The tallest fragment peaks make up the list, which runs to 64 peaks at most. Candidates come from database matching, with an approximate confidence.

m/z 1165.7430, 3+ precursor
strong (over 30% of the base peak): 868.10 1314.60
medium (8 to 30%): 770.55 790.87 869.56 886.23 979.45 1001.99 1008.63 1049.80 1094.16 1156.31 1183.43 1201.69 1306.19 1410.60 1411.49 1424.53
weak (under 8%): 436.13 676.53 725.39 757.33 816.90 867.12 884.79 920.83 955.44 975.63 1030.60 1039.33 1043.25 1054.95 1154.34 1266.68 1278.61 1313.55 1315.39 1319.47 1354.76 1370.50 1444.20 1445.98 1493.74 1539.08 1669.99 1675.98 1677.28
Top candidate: RMGT(ph)NDLPETTDDEEGDDDDDDDEDEEEAK
Assignment confidence: 85%
Modifications: phosphorylation on T4; Molecular formula: C130H196N35O74PS; Calculated mass: 3494.2108 Da; Error: -1.0 ppm; Stretches of unproven order: M2-L7, P8-E9, T10-E14, E15-D18, D19-D25, E26-K30
Peak identities: b8-H3PO4 = 867.12 | b7 = 868.10 | y16^2 = 920.83 | b19^2 or b9 = 1094.16 | y21^2 = 1201.69 | b12-H3PO4 = 1313.55 | y23^2 = 1314.60 | y12 = 1424.53 | b25^2 = 1445.98 | y29^2 = 1669.99

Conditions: Experimental condition: organism: Chlamydomonas reinhardtii; material: cells; genotype: tar1-1 mutant; medium: photoautotrophic, nitrogen-deficient, air with 5% CO2. Protein cleavage by trypsin. Run on LTQ Orbitrap. Fragment masses are of low resolution, good to about 0.5 m/z.